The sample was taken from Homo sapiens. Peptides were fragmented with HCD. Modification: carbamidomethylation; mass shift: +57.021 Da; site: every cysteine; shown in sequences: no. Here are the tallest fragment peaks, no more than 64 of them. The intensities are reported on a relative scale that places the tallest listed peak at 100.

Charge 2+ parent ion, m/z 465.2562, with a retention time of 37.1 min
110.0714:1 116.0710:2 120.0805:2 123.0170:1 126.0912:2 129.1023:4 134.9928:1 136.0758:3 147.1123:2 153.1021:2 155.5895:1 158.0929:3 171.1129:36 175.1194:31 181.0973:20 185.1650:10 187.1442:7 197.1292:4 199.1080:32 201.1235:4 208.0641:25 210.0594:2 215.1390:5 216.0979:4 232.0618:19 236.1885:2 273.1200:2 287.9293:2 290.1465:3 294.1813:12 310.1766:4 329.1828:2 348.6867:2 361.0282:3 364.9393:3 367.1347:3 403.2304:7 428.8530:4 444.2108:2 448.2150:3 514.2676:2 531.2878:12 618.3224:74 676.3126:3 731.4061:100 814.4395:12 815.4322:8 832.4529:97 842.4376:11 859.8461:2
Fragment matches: 158.0929: y1-NH3; 171.1129: a2; 175.1194: y1; 181.0973: b2-H2O; 187.1442: internal-TL-CO; 197.1292: internal-TL-H2O; 199.1080: b2; 201.1235: internal-LS; 215.1390: internal-TL; 216.0979: internal-SQ; 273.1200: y2-NH3; 290.1465: y2; 294.1813: b3-H2O; 329.1828: internal-LSQ; 403.2304: y3; 444.2108: internal-SQLD; 514.2676: y4-NH3; 531.2878: y4; 618.3224: y5; 731.4061: y6; 814.4395: y7-H2O; 815.4322: y7-NH3; 832.4529: y7
What it could be: {"PTLSQLDR": "99%"}
Calculated mass: 928.4978 Da
Share of listed intensity explained: 80%
Bonds covered: 7 of 7
From protein: Activating signal cointegrator 1 complex subunit 2 (ASCC2, Q9H1I8)
Species: Homo sapiens
Neutral mass: 928.498 Da